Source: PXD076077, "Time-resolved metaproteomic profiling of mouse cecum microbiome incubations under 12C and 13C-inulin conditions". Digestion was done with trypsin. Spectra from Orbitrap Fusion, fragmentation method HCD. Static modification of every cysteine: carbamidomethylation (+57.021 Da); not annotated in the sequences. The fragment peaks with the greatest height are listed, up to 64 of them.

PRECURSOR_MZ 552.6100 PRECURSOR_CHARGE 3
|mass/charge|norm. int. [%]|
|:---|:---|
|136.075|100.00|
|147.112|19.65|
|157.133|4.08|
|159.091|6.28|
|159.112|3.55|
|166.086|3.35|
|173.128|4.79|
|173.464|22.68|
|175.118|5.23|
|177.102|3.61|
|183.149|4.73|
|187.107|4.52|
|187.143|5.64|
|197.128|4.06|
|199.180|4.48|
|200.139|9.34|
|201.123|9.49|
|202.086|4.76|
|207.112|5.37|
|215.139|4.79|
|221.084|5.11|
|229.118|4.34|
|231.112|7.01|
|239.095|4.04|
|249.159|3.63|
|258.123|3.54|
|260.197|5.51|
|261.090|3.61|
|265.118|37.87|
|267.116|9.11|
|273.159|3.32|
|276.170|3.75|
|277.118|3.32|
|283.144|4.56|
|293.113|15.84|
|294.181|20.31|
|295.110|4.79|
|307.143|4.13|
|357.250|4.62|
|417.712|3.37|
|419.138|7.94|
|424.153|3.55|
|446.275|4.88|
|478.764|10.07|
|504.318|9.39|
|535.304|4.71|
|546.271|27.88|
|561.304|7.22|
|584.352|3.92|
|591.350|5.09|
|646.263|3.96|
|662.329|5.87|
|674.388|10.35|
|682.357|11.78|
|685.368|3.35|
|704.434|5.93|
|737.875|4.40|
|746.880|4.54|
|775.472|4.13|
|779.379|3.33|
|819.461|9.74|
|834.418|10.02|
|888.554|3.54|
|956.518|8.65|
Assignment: YEMYLHDLSPIFK
Estimated confidence: 50%
Could also be: YEM(+15.99)FIHDLSPIFK (confidence 50%)
Different peptides fit this precursor.
Neutral mass: 1654.808 Da
Ions assigned (first sequence):
mz,ion
136.075,Imm-Y
147.112,y1
173.128,internal LS-CO
201.123,internal LS
229.118,internal DL
261.090,internal EM
265.118,a2
267.116,internal MY-CO
276.170,y2-H2O
293.113,b2
294.181,y2
295.110,internal MY
424.153,b3
478.764,y8^2
504.318,y4
535.304,y9^2
591.350,y5
682.357,y11^2
704.434,y6
737.875,y12-H2O^2
746.880,y12^2
819.461,y7
956.518,y8